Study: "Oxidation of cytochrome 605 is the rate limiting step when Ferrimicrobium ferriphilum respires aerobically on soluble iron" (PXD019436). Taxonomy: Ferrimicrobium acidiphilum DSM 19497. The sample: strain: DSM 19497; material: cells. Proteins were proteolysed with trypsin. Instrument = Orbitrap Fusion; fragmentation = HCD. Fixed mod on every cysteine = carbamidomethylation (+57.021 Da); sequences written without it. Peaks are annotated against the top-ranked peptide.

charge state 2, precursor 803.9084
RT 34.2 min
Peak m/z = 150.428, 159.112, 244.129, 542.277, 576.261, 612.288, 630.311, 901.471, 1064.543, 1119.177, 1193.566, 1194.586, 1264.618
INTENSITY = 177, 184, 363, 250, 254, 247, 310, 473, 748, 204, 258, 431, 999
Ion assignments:
  901.471 y8
  1064.543 y9
  1193.566 y10
  1264.618 y11
  244.129 b3
  159.112 a2
Proposed peptide: SVGVAEYVAQEELGR
Est. probability: 90%
Formula: C69H111N19O25
Precursor error: +1.5 ppm
Matched intensity: 62%
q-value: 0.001
Organism: Ferrimicrobium acidiphilum
Order taken from the database: S1-G3, V8-R15